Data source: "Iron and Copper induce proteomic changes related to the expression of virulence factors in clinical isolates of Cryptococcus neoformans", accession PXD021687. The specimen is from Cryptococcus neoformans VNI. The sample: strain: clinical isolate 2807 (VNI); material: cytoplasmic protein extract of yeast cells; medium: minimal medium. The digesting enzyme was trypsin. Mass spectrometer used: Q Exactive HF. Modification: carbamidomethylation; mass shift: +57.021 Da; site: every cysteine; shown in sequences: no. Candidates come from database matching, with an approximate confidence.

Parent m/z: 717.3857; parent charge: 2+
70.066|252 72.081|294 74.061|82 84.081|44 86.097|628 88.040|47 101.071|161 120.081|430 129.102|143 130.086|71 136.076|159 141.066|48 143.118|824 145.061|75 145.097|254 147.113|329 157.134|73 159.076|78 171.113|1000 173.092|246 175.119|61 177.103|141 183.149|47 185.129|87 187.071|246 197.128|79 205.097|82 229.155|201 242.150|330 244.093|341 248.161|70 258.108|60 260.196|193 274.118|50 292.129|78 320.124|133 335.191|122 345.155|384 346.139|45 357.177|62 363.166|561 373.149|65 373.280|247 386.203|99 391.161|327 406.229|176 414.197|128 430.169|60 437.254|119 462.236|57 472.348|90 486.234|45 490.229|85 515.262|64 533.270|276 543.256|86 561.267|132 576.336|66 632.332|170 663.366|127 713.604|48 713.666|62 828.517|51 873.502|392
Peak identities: 147.11 (y1), 260.20 (y2), 373.28 (y3), 472.35 (y4), 828.52 (y7), 129.10 (y1-H2O), 130.09 (y1-NH3), 373.15 (b4-NH3), 274.12 (int GFS-H2O), 292.13 (int GFS), 357.18 (int DQI), 72.08 (V immonium), 84.08 (K-NH3 immonium), 86.10 (L/I immonium), 88.04 (D immonium), 101.07 (Q immonium), 120.08 (F immonium)
Matches:
#1 ANGFSEDQIVLLK [very likely]
Molecular formula: C64H104N16O21 | Calculated mass: 1432.7562 Da | Cleavages seen: 5 of 12 | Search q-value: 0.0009 | From protein: type I protein arginine methyltransferase (CNAG_03863, T2BQU2) | Position in protein: 103-115 | Species: Cryptococcus neoformans | Stretches of unproven order: A1-E6, D7-I9